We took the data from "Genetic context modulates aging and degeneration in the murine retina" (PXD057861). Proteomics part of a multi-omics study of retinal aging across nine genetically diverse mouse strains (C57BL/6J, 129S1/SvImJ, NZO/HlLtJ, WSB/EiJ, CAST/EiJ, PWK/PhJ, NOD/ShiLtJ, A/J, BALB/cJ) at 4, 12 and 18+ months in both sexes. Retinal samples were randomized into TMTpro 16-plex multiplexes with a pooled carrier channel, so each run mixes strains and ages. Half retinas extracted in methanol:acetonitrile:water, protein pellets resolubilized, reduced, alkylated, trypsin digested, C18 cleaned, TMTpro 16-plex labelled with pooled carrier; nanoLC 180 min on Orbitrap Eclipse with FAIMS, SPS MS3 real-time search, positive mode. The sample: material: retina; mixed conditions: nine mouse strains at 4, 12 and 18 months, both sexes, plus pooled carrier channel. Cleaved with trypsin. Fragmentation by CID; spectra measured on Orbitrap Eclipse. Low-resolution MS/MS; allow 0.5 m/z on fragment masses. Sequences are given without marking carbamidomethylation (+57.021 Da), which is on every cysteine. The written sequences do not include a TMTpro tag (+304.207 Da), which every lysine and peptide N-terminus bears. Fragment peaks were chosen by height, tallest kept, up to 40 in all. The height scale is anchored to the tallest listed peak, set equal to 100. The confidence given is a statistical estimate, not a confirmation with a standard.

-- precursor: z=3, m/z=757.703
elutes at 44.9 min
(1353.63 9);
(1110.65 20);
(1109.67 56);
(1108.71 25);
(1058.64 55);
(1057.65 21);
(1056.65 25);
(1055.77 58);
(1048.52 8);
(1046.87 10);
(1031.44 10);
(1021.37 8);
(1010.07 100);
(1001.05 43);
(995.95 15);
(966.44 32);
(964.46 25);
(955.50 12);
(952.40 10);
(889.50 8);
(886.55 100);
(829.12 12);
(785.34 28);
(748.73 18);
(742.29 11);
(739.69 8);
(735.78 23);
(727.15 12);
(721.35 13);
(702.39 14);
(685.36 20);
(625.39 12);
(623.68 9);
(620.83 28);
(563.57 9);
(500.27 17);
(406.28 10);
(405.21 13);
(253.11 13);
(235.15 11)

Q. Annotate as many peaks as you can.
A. y2 +PH at 253.11; y4 +CS at 500.27; y6 +SD at 702.39; y9 +ETV at 1031.44; b4²⁺ at 563.57; b5²⁺ +D at 620.83; b7²⁺ +ET at 735.78; b8²⁺ +V at 785.34; b9²⁺ +S at 829.12; b10²⁺ +D at 886.55; b11²⁺ +C at 966.44; b12²⁺ +S at 1010.07; b13²⁺ +P at 1058.64; y2-H2O at 235.15; b4-NH3 at 1108.71; b7-H2O²⁺ at 727.15; b12-H2O²⁺ at 1001.05; a1 at 405.21; b6²⁺ or y6-NH3 at 685.36

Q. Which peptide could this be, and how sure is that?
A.
- QMEKDETVSDCSPH | 0.99